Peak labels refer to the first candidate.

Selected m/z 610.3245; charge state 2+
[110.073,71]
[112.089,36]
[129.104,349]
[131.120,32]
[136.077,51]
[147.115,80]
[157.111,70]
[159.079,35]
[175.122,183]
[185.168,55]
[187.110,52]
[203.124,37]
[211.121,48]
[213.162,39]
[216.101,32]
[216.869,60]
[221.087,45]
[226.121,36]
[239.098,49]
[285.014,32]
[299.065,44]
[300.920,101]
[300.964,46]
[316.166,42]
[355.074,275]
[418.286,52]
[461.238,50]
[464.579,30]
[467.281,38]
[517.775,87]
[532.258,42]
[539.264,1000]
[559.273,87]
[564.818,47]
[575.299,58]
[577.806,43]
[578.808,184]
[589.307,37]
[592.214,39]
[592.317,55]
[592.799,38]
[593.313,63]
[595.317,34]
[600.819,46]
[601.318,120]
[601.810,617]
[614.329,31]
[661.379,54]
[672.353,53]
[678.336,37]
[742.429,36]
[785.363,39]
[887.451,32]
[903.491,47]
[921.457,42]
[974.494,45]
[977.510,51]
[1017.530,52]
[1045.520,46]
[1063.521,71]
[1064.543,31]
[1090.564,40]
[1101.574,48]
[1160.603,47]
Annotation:
175.122	y1
461.238	y4
661.379	y6
903.491	y8
1063.521	y9
532.258	y9²⁺
559.273	b4
672.353	b5
887.451	b7
974.494	b8
1045.520	b9
157.111	y1-H2O
316.166	y3-NH3
601.318	parent-H2O²⁺
601.810	parent-NH3²⁺
112.089	R-NH3 immonium
Matches: {"RC(cam)IELSQSAR": "99%"}
Modifications: carbamidomethylation on C2; Calculated mass: 1218.6139 Da; Mass error: +16.8 ppm; Explained intensity: 29%; Bonds covered: 8 of 9; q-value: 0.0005; From protein: Nucleoside deaminase (RAK27_05565, A0AAW9JNT4); Measured neutral mass: 1218.634 Da; Order taken from the database: I3-E4

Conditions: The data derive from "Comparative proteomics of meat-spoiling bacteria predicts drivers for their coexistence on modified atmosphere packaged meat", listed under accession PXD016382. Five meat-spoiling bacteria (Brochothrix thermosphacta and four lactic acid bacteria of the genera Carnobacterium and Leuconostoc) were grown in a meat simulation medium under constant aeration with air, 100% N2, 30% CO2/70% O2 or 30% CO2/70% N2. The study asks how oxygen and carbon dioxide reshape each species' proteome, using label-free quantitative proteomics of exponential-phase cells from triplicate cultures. Sample details: material: bacterial cells; medium: meat simulation medium; time: exponential growth phase. Proteins were subjected to digestion with trypsin. Instrument: Q Exactive HF-X (fragmentation by HCD).